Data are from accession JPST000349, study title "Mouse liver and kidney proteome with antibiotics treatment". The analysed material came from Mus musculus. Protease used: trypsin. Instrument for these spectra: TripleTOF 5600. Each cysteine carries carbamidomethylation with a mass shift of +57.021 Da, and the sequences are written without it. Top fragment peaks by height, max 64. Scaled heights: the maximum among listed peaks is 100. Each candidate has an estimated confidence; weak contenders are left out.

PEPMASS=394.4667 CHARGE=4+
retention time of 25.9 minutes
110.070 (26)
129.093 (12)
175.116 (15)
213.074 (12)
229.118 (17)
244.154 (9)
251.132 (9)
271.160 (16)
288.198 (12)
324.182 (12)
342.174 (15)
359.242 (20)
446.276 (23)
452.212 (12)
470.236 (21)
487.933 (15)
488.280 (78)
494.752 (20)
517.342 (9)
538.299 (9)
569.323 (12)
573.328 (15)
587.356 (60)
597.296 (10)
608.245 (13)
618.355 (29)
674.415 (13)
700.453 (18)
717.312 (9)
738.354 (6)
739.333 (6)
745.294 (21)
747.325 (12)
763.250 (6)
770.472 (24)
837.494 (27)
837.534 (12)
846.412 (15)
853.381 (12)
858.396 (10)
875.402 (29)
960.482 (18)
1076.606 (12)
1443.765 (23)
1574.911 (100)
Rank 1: IQEETHHLVEAIR - good
Molecular formula: C68H111N21O22 | Monoisotopic mass: 1573.8213 Da | Intensity explained: 35% | Cleavages seen: 8 of 12 | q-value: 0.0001 | Protein: Cytochrome P450 2J5 (Cyp2j5, O54749) | Location: 159-171 | Species: Mus musculus | Measured neutral mass: 1573.838 Da
Marked peaks:
  175.116 y1
  288.198 y2
  359.242 y3
  488.280 y4
  587.356 y5
  837.494 y7
  538.299 y9++
  738.354 b6
  875.402 b7
  494.752 b8++
  110.070 immonium H